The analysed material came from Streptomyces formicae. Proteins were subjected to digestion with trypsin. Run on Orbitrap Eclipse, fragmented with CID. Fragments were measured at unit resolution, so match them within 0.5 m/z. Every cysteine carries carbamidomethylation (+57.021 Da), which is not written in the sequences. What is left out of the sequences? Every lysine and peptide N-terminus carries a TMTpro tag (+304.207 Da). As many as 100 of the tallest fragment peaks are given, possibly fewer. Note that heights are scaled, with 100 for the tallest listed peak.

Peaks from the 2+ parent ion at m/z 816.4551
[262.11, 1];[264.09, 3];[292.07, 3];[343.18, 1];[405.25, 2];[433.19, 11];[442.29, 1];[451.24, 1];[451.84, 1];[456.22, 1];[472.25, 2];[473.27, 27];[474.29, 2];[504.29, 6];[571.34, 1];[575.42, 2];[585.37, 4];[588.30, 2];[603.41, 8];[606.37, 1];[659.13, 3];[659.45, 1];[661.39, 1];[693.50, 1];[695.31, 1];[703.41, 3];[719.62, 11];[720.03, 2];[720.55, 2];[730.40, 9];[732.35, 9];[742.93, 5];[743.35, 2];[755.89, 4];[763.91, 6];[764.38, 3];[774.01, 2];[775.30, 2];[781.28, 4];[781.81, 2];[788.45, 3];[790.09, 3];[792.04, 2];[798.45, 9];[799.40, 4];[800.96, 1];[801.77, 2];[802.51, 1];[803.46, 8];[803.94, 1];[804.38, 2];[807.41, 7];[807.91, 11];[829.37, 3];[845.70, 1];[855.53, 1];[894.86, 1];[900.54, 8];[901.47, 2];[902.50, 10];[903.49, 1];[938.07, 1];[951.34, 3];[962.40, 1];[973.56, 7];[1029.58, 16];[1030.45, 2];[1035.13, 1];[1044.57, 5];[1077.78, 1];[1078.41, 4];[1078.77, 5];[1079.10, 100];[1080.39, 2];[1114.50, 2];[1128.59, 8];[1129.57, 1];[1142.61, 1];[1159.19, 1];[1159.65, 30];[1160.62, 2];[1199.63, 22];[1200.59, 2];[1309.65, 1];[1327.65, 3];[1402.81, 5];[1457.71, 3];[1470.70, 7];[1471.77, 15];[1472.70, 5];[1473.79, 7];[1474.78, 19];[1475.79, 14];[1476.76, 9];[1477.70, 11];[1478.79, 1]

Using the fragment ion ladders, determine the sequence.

The precursor has m/z 816.4551 and charge 2+, which gives a neutral mass of 1630.896 Da.

The y ions, taken from the C-terminus, build up from water plus a proton (19.018):
y? 473.27: +454.25 = an unresolved gap
y? 730.40: +257.13 = a gap, perhaps A + W, or C(+57.02) + P, or E + Q, or R + T
y? 829.37: +98.97 = V
y? 900.54: +71.17 = A
y? 1029.58: +129.04 = E
y? 1128.59: +99.01 = V
y? 1199.63: +71.04 = A
Difference between MH+ and the last y ion: 432.27 = Q with the terminal +304.21

For the b series, read from the N-terminus and start from a proton (1.007):
b1 433.19: +432.18 = Q with the terminal +304.21
b2 504.29: +71.10 = A
b3 603.41: +99.12 = V
b4 732.35: +128.94 = E
b5 803.46: +71.11 = A
b6 902.50: +99.04 = V
b7 973.56: +71.06 = A
b8 1044.57: +71.01 = A
b9 1159.65: +115.08 = D
b? 1457.71: +298.06 = an unresolved gap
Last b -> MH+ - H2O (whole peptide): 156.18 = R

That gives QAVEAVAAD[298.06]R; these steps do not settle the rest.

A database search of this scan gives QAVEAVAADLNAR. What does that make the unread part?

298.06: LNA, 298.164 by calculation
Calculated mass 1630.896 Da; observed 1630.896 Da.

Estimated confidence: 99%
Matched peaks:
mz,ion
1159.65,b9
473.27,y4
1199.63,y12
1029.58,y10
433.19,b1
902.50,b6
732.35,b4
730.40,y7
603.41,b3
803.46,b5
900.54,y9
1128.59,y11
807.41,precursor-H2O 2+
973.56,b7
504.29,b2
1044.57,b8
585.37,b3-H2O
829.37,y8
1457.71,b12
1200.59,y12 isotope
1160.62,b9 isotope
405.25,a1
474.29,y4 isotope
901.47,y9 isotope
1030.45,y10 isotope
1129.57,y11 isotope
903.49,b6 isotope